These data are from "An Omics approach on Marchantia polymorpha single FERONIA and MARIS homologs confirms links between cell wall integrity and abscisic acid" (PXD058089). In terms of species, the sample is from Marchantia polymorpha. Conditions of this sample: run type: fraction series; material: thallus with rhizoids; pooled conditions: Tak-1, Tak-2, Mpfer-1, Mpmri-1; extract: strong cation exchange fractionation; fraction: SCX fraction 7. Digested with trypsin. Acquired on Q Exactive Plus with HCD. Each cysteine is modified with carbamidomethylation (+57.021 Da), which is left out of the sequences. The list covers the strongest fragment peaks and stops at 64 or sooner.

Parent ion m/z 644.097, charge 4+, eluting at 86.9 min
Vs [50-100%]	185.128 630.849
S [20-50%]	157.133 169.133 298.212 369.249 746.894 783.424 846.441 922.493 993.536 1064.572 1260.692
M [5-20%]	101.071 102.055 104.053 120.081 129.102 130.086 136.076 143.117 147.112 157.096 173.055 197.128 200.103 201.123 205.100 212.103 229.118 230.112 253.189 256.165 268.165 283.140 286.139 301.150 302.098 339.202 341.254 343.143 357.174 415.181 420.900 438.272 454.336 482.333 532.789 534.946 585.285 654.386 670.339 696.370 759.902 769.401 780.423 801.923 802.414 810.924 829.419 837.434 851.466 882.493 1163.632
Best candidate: LALALGDEVAQTMPVAAAANEVYKK
Conf.: confident, 99%
Elemental formula: C114H189N29O36S
Monoisotopic mass: 2572.3571 Da
Intensity explained: 90%
Cleavages seen: 19 of 24
Species: Marchantia polymorpha
Labelled peaks: 630.849 is y12 2+; 185.128 is b2; 1260.692 is y12; 157.133 is a2; 1064.572 is y10; 369.249 is b4; 298.212 is b3; 169.133 is internal-PV-CO; 783.424 is b8; 746.894 is y14 2+; 846.441 is y16 2+; 993.536 is y9; 922.493 is y8; 696.370 is y13 2+; 197.128 is internal-PV; 802.414 is y15-NH3 2+; 200.103 is internal-AQ; 837.434 is y16-H2O 2+; 302.098 is internal-GDE; 201.123 is internal-EV-CO; 104.053 is imm. M; 268.165 is internal-PVA; 301.150 is internal-AQT; 129.102 is y1-H2O; 851.466 is y7; 532.789 is y10 2+; 102.055 is imm. E; 256.165 is internal-ALA; 482.333 is b5; 801.923 is y15-H2O 2+; 810.924 is y15 2+; 882.493 is b9; 101.071 is imm. Q; 136.076 is imm. Y; 147.112 is y1; 780.423 is y6; 283.140 is internal-AQT-H2O; 415.181 is internal-LGDE; 438.272 is y3; 230.112 is internal-QT; 212.103 is internal-QT-H2O; 1163.632 is y11; 341.254 is a4; 454.336 is a5; 654.386 is b7; 173.055 is internal-GD; 357.174 is internal-ALGD; 229.118 is internal-EV; 420.900 is y12 3+; 130.086 is y1-NH3; 286.139 is internal-LGD; 339.202 is internal-PVAA